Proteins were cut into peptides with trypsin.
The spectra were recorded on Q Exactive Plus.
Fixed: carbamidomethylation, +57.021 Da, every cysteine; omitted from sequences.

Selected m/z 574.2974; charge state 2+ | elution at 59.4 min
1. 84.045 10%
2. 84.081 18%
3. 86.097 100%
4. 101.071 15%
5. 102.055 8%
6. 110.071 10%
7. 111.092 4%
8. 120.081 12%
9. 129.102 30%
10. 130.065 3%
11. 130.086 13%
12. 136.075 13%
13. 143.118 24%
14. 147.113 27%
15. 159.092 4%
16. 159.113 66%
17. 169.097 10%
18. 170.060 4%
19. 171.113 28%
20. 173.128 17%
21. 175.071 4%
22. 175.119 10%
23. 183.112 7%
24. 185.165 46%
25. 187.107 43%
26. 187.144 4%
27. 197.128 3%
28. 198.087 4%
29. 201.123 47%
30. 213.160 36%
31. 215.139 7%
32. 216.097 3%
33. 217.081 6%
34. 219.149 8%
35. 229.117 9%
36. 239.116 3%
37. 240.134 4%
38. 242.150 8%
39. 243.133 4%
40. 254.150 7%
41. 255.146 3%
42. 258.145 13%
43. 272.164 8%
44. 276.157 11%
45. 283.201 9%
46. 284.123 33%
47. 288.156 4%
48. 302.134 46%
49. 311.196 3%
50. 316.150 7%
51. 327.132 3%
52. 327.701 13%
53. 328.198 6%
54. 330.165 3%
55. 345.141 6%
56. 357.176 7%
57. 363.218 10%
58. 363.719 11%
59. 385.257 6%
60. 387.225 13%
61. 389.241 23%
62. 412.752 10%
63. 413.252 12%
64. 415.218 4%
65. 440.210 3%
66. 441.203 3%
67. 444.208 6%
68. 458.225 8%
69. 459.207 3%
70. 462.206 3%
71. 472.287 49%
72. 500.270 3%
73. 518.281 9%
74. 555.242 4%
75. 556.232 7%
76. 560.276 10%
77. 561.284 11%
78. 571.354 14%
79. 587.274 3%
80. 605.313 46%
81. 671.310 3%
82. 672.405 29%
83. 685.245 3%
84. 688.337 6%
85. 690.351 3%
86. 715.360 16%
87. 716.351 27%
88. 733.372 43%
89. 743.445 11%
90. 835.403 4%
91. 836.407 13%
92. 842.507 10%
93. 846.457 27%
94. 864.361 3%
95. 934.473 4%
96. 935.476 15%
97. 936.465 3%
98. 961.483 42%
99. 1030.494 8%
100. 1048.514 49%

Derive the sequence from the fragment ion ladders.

Converting the precursor at m/z 574.2974 (2+) to neutral mass gives 1146.580 Da.

Take water plus a proton (19.018) as the start and read the y series from the C-terminus:
y1 147.113: +128.095 = K
y2 276.157: +129.044 = E
y3 389.241: +113.084 = L/I
y4 518.281: +129.040 = a mass that would fit E
y5 605.313: +87.032 = S
y6 733.372: +128.059 = Q
y7 846.457: +113.085 = L/I
y8 961.483: +115.026 = D
y9 1048.514: +87.031 = S
Final y -> MH+: 99.07 = V

b ions: N-terminus first, starting mass one proton (1.007):
b2 187.107: +186.100 = possibly S + V
b3 302.134: +115.027 = D
b4 415.218: +113.084 = L/I

Together the steps give VSDLQS[gap 129.040]LEK, with each open stretch written as its mass. Any L could be I.

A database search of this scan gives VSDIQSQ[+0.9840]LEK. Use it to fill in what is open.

Q[+0.9840] weighs 129.043, for the gap of 129.040.
Its calculated mass is 1146.577 Da, and the precursor gives 1146.580.

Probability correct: 99%
Assigned peaks:
147.113 → y1 +K
276.157 → y2 +E
389.241 → y3 +L
518.281 → y4 +Q[+0.9840]
605.313 → y5 +S
733.372 → y6 +Q
846.457 → y7 +I
961.483 → y8 +D
1048.514 → y9 +S
187.107 → b2 +VS
302.134 → b3 +D
415.218 → b4 +I
129.102 → y1-H2O
130.086 → y1-NH3
258.145 → y2-H2O
500.270 → y4-H2O
715.360 → y6-H2O
716.351 → y6-NH3
169.097 → b2-H2O
284.123 → b3-H2O
159.113 → a2
387.225 → a4
198.087 → QS-H2O internal
201.123 → DI-CO internal
215.139 → Q[+0.9840]L-CO internal
216.097 → QS internal
217.081 → SQ[+0.9840] internal
229.117 → DI internal
242.150 → IQ internal
243.133 → Q[+0.9840]L internal
316.150 → SDI internal
327.132 → QSQ[+0.9840]-H2O internal
330.165 → SQ[+0.9840]L internal
345.141 → QSQ[+0.9840] internal
357.176 → DIQ internal
444.208 → SDIQ internal
458.225 → IQSQ[+0.9840] internal
459.207 → SQ[+0.9840]LE internal
84.045 → imm. E-H2O
84.081 → imm. K-NH3
86.097 → imm. L/I
101.071 → imm. Q
102.055 → imm. E